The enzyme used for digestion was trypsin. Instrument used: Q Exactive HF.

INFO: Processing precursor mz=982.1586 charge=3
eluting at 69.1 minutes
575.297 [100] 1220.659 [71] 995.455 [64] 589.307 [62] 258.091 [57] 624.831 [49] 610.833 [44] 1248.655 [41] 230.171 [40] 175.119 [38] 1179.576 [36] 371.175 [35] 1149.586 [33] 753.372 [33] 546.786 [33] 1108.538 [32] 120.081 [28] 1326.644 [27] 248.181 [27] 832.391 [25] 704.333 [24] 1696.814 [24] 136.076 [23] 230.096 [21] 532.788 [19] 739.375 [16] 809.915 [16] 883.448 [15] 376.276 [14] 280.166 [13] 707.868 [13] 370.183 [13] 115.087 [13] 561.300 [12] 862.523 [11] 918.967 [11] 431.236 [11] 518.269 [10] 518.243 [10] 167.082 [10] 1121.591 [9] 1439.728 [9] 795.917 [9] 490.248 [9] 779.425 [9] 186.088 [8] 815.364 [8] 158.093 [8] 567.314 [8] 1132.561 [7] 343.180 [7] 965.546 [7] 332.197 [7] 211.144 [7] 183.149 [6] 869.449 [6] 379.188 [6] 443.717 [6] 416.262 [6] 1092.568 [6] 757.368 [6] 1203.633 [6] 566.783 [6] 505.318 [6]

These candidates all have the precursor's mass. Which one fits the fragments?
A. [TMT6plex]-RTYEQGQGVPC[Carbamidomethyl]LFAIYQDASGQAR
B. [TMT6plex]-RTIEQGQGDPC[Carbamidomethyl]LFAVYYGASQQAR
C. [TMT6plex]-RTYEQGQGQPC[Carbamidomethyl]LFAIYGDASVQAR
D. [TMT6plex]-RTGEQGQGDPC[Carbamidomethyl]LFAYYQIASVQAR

Result: A, [TMT6plex]-RTYEQGQGVPC[Carbamidomethyl]LFAIYQDASGQAR. Looking at matched b and y ions, we get 23 for A, 2 for B, 6 for C and 1 for D.

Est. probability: 99%
Marked peaks:
imm(F) 120.081
imm(Y) 136.076
y1-NH3 158.093
y1 175.119
int(QG) 186.088
int(PC[Carbamidomethyl]-CO) 230.096
intact tag 230.171
int(PC[Carbamidomethyl]) 258.091
int(LFA) 332.197
int(PC[Carbamidomethyl]L) 371.175
y4 431.236
int(PC[Carbamidomethyl]LF) 518.243
y5 518.269
b7(2+) 546.786
b8-NH3(2+) 566.783
b8(2+) 575.297
y6 589.307
b9(2+) 624.831
y7 704.333
b11(2+) 753.372
b4 779.425
b12(2+) 809.915
y8-NH3 815.364
y8 832.391
b13(2+) 883.448
b14(2+) 918.967
y9 995.455
b7 1092.568
y10 1108.538
a8 1121.591
b8-NH3 1132.561
b8 1149.586
y11 1179.576
a9 1220.659
b9 1248.655
y12 1326.644
y13 1439.728
y15 1696.814